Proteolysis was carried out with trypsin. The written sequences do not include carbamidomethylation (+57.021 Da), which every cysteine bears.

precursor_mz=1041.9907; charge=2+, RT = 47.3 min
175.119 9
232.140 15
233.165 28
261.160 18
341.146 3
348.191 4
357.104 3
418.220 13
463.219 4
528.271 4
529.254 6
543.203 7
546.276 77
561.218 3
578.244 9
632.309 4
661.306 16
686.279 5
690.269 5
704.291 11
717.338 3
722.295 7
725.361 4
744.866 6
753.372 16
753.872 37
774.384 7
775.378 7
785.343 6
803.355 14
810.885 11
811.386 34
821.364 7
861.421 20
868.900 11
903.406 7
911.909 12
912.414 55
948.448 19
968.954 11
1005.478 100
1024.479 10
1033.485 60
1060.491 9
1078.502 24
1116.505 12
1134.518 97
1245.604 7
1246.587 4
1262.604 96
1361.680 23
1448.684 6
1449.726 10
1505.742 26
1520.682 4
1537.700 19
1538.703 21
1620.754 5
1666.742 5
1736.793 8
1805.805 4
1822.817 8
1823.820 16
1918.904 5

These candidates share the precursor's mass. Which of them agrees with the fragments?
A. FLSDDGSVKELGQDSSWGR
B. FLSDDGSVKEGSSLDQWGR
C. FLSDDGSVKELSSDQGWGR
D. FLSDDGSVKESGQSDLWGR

B fits best. How many b and y ions does each candidate match? 21 for A, 26 for B, 21 for C and 22 for D.

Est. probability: 99%
Fragment matches:
ion	m/z
y(1)	175.119
y(2)	232.140
y(3)	418.220
y(4)	546.276
y(5)	661.306
y(6)	774.384
y(7)	861.421
y(8)	948.448
y(9)	1005.478
y(10)	1134.518
y(11)	1262.604
y(12)	1361.680
y(14)	1505.742
y(14)(2+)	753.372
y(15)	1620.754
y(15)(2+)	810.885
y(17)	1822.817
y(17)(2+)	911.909
b(2)	261.160
b(3)	348.191
b(4)	463.219
b(5)	578.244
b(7)	722.295
b(8)	821.364
b(10)	1078.502
b(15)	1537.700
y(4)-NH3	529.254
y(10)-H2O	1116.505
y(11)-NH3	1245.604
y(14)-NH3(2+)	744.866
y(17)-NH3	1805.805
y(17)-NH3(2+)	903.406
y(18)-NH3	1918.904
b(7)-H2O	704.291
b(8)-H2O	803.355
b(10)-H2O	1060.491
b(15)-NH3	1520.682
a(2)	233.165
prec-NH3(2+)	1033.485
b(15) 13C	1538.703
y(17) 13C	1823.820